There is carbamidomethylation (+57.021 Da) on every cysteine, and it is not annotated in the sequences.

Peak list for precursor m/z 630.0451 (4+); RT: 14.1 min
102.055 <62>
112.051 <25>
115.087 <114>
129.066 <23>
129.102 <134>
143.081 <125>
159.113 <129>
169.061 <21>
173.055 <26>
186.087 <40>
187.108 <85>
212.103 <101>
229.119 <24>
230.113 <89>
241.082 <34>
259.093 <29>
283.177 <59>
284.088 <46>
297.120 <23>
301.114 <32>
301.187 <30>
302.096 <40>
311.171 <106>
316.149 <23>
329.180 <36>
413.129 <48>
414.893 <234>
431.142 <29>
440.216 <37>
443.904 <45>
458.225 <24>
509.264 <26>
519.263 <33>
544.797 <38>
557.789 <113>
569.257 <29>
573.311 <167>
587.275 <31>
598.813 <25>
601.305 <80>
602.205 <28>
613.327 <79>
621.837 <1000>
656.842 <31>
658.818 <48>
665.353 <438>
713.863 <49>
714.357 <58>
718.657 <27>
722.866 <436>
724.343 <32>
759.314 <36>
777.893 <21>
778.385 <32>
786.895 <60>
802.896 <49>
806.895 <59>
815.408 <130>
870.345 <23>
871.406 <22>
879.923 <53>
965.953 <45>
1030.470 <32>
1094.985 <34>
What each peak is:
544.797	y_10 2+
573.311	y_11 2+
621.837	y_12 2+
414.893	y_12 3+
665.353	y_13 2+
443.904	y_13 3+
722.866	y_14 2+
786.895	y_15 2+
815.408	y_16 2+
879.923	y_17 2+
965.953	y_19 2+
1030.470	y_20 2+
1094.985	y_21 2+
143.081	b_2
230.113	b_3
329.180	b_4
458.225	b_5
759.314	b_8
129.102	y_1-H2O
613.327	y_12-NH3 2+
656.842	y_13-NH3 2+
713.863	y_14-H2O 2+
714.357	y_14-NH3 2+
777.893	y_15-H2O 2+
778.385	y_15-NH3 2+
806.895	y_16-NH3 2+
871.406	y_17-NH3 2+
212.103	b_3-H2O
311.171	b_4-H2O
440.216	b_5-H2O
569.257	b_6-H2O
870.345	b_9-H2O
115.087	a_2
301.187	a_4
129.066	internal GA
159.113	internal SV-CO
173.055	internal GD
186.087	internal GQ
187.108	internal SV
229.119	internal VE
241.082	internal EE-H2O
259.093	internal EE
284.088	internal EGD-H2O
301.114	internal GQD
302.096	internal EGD
316.149	internal SVE
431.142	internal EEGD
102.055	imm E
Rank 1: AASVEEGDEGQDSPGGQSRGATRQK
Confidence: almost certain
Modified residues: none
Calculated mass: 2516.1487 Da
Precursor error: +1.0 ppm
Intensity explained: 87%
Bond coverage: 13 of 24
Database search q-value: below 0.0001
Organism: Homo sapiens
Precursor neutral mass: 2516.151 Da

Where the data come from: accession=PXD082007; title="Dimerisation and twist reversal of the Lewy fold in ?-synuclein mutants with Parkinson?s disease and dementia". The sample was obtained from Homo sapiens. Sample conditions: material: brain; extract: sarkosyl-insoluble fraction; clinical group: Parkinson's disease; method: label-free LC-MS/MS, Q Exactive Plus. Proteolysis: trypsin. MS2 fragmentation method: HCD.